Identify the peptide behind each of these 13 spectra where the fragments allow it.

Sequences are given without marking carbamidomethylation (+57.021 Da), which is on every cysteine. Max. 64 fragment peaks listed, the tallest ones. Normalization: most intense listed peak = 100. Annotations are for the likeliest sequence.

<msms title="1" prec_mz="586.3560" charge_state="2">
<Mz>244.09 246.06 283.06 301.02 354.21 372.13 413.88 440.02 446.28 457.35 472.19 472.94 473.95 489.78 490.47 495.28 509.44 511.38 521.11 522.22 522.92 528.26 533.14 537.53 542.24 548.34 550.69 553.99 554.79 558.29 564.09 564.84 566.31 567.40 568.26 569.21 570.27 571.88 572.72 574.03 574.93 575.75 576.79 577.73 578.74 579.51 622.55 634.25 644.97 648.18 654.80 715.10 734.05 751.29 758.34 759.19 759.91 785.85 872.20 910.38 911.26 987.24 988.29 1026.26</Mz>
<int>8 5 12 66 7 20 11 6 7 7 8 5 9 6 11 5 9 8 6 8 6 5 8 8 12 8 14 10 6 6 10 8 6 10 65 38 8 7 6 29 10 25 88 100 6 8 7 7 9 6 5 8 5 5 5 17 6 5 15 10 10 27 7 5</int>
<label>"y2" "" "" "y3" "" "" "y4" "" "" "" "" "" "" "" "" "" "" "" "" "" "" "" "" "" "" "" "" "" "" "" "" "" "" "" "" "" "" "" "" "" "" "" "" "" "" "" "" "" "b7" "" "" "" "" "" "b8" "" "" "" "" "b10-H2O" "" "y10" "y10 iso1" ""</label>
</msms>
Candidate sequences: {"IAKASSSILGPK": "35%", "none of these": "65%"}

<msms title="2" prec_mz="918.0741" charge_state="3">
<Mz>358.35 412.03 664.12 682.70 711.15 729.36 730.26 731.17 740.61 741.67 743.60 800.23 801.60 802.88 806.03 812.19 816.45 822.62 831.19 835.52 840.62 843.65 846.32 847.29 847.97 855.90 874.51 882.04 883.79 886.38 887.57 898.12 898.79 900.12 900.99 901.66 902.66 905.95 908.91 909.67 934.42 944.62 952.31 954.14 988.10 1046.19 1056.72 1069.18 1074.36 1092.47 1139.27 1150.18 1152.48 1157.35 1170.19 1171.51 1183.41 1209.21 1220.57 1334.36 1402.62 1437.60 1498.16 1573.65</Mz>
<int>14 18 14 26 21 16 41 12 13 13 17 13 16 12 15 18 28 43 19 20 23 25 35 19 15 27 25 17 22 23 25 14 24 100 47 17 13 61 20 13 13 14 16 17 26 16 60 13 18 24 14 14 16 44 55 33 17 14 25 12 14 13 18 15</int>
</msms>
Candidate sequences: no reliable match

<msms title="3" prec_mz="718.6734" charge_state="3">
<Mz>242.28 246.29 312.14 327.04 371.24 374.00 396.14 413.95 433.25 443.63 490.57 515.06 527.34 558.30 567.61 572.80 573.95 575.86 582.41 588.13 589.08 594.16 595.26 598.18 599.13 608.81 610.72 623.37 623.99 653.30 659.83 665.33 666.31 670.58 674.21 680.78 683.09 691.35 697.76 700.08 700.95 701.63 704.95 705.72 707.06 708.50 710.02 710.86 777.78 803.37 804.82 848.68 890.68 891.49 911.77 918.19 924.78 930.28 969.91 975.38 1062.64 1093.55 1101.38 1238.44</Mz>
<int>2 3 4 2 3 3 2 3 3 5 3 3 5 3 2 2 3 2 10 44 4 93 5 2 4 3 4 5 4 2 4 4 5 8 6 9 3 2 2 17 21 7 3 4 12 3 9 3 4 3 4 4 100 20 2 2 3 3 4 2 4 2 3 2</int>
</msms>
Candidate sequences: no confident match

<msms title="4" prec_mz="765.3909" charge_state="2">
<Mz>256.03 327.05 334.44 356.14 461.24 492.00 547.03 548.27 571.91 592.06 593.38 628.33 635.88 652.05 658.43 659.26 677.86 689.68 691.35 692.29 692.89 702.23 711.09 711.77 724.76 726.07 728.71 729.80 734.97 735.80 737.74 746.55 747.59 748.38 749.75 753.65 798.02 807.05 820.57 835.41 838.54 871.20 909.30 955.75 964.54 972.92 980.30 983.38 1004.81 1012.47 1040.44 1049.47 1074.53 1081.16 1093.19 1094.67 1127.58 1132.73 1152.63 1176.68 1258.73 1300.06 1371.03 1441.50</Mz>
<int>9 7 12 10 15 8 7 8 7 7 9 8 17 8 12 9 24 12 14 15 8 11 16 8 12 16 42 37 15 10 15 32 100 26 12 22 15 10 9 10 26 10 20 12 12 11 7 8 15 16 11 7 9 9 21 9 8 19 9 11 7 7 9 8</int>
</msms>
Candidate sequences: unassigned

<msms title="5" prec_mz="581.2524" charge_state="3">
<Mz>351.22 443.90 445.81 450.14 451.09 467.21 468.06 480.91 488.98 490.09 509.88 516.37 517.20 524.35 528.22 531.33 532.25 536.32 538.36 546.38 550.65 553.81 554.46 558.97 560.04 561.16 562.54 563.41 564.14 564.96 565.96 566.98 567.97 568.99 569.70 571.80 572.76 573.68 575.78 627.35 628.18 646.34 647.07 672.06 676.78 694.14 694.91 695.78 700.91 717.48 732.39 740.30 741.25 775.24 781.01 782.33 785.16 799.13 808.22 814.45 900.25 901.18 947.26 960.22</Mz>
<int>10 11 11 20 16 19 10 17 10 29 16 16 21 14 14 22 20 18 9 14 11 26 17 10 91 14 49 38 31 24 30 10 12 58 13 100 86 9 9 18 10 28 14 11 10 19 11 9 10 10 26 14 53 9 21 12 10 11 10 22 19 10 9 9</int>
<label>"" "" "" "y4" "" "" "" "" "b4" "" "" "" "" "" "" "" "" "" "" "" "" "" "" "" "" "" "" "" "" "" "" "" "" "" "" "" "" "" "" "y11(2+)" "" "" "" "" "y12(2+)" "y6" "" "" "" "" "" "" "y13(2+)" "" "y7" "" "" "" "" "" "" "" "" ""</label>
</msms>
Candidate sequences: {"LM[Oxidation]EVHGDYSEDVGM[Oxidation]K": "85%", "none of these": "15%"}

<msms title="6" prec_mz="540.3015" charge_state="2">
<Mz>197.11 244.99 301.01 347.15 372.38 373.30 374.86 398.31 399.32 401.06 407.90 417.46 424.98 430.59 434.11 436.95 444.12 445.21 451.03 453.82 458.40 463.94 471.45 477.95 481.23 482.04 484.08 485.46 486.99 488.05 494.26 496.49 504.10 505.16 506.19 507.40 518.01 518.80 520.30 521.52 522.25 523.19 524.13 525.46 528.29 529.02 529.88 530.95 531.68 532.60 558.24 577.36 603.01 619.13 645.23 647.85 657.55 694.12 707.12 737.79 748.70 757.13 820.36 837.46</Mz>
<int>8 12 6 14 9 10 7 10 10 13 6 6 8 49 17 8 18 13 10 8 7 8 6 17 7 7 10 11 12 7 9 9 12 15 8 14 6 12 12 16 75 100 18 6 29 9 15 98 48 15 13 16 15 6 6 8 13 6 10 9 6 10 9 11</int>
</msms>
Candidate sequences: unidentified

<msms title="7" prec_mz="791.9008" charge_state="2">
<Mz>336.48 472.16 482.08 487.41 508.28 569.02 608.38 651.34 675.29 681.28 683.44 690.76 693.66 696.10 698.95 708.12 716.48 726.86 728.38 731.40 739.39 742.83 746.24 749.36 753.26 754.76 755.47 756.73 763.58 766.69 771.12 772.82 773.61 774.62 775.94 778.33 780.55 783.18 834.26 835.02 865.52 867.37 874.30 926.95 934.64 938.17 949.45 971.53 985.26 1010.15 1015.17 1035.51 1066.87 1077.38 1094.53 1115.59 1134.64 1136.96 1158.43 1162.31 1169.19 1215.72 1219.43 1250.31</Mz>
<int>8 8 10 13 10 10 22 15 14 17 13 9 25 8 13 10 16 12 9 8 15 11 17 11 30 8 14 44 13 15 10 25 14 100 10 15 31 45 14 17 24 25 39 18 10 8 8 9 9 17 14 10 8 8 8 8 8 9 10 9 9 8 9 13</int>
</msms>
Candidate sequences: no peptide assigned

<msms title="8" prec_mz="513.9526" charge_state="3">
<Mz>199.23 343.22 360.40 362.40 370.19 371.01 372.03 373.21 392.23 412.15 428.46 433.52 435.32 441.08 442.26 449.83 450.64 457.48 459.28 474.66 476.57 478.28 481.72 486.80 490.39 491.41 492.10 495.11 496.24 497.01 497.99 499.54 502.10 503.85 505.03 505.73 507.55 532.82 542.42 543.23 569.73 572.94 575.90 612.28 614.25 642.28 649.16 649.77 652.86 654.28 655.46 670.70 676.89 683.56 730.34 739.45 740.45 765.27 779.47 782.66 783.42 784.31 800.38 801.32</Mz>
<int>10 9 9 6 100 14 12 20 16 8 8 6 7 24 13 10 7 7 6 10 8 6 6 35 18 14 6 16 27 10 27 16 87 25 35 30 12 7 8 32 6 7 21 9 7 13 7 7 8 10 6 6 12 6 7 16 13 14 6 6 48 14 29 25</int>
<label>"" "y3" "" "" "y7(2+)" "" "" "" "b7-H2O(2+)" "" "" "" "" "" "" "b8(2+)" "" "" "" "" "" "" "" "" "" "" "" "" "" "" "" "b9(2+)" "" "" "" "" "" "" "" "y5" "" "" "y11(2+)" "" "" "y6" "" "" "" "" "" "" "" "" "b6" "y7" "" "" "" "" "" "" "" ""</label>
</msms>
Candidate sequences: {"ELM[Oxidation]KPDAPVTVPVK": "90%"}

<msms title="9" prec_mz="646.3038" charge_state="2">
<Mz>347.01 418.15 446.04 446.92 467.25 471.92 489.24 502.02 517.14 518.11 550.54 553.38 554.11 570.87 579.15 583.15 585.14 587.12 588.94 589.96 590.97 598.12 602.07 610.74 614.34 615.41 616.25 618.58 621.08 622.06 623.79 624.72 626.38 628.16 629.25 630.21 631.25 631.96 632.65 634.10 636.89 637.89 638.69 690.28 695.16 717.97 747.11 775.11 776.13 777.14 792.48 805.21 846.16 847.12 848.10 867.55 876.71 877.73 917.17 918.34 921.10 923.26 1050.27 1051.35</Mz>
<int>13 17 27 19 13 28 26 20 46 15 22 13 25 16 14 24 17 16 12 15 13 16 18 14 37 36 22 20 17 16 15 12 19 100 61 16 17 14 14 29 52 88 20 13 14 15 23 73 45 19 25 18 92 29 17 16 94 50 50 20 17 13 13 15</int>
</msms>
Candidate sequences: unassigned

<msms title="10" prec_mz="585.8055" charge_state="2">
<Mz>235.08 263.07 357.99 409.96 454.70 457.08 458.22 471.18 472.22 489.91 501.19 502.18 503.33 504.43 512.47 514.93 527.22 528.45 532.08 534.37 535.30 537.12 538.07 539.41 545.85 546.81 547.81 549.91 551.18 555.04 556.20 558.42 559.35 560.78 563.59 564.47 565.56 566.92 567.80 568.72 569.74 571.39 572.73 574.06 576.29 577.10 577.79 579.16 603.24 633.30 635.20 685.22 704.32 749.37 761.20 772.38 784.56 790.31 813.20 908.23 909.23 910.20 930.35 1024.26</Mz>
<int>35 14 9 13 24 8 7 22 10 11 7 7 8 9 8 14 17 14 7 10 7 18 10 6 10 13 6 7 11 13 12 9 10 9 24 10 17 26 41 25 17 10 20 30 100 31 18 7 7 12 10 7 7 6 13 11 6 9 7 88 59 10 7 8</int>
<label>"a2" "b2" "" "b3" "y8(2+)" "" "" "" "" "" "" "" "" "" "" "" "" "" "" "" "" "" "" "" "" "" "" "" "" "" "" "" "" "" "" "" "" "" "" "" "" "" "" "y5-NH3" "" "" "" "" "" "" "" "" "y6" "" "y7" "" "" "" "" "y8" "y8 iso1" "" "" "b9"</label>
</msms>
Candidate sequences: {"YVFGIDDTLK": "70%", "none of these": "30%"}

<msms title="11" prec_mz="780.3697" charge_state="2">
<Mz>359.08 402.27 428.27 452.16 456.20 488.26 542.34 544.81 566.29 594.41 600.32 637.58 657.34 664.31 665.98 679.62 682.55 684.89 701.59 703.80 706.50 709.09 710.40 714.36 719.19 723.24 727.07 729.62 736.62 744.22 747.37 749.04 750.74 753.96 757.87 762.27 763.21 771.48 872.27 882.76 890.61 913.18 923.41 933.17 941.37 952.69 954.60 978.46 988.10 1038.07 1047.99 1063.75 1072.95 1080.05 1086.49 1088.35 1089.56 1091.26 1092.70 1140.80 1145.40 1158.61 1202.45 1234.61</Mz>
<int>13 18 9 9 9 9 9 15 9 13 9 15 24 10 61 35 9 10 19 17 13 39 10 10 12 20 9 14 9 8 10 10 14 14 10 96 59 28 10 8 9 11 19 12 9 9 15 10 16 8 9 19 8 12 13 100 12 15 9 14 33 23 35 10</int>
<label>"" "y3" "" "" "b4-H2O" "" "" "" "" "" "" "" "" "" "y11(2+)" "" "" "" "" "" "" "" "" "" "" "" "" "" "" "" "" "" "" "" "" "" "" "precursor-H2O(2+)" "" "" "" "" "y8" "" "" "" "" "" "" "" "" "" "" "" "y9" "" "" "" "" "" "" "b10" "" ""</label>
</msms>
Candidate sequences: {"DNPFYM[Oxidation]FGGIVQR": "50%", "none of these": "50%"}

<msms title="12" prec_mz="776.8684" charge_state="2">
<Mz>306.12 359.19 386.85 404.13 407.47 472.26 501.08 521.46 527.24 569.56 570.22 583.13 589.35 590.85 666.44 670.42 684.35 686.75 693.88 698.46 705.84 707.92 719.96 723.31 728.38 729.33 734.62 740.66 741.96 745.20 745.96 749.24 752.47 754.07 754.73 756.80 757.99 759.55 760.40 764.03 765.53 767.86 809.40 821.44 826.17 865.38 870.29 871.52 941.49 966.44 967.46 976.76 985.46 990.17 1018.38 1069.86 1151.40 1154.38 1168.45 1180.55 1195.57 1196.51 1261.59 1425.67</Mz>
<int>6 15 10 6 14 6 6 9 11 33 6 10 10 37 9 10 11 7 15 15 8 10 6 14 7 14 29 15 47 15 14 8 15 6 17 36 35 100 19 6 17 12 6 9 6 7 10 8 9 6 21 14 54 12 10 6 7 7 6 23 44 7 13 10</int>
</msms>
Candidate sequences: unknown

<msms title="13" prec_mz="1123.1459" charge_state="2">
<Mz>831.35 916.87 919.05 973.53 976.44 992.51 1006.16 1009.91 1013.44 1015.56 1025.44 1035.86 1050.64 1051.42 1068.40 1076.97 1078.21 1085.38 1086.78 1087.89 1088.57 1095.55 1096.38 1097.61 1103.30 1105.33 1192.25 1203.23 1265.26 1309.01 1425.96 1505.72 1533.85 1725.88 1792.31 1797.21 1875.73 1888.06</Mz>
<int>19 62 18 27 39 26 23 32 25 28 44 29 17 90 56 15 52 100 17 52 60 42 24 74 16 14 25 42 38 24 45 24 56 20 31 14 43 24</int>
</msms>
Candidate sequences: no confident match

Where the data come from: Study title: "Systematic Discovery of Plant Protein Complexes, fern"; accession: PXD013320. The biological material was derived from Ceratopteris richardii. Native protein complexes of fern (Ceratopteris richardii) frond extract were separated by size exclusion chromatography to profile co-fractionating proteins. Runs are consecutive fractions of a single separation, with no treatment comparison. The digesting enzyme was trypsin. Instrument used: Orbitrap Fusion. Fragment masses are of low resolution, good to about 0.5 m/z.